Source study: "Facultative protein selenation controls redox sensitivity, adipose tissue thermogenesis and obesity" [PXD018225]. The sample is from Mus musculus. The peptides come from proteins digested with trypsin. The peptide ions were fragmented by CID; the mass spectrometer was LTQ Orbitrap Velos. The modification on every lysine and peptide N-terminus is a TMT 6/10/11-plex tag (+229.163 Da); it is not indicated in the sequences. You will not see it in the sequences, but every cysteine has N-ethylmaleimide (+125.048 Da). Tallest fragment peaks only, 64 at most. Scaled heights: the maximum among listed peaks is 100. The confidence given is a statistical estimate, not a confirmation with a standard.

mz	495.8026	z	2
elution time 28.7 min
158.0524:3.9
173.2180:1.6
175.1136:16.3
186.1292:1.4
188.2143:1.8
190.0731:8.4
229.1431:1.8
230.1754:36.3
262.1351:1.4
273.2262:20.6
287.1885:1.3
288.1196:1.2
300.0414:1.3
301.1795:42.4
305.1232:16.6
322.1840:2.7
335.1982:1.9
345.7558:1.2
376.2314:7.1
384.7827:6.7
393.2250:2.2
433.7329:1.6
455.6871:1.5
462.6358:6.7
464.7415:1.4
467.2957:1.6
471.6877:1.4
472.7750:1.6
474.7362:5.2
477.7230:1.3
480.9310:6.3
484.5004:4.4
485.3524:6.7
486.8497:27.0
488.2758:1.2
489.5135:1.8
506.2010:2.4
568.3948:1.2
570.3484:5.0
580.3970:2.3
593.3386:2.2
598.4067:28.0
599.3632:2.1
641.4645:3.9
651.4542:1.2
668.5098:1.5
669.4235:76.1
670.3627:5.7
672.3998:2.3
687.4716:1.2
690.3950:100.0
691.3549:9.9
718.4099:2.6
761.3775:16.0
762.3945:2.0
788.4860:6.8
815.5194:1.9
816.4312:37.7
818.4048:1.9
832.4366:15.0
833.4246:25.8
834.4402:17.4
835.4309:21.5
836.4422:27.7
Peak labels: {"690.3950": "y6", "669.4235": "b5", "175.1136": "y1", "322.1840": "y2", "672.3998": "y6-H2O", "593.3386": "y5", "393.2250": "y3", "467.2957": "b3-H2O"}
Ranking:
1) APSLAFR (confident)
Molecular formula: C43[13C]4H76N11[15N]O11 | Monoisotopic mass: 989.5861 Da | Precursor error: +4.6 ppm | Explained intensity: 30% | Bonds covered: 5 of 6 | Source protein: TLC domain-containing protein 2 (Tlcd2, Q8VC26) | Position in protein: 156-162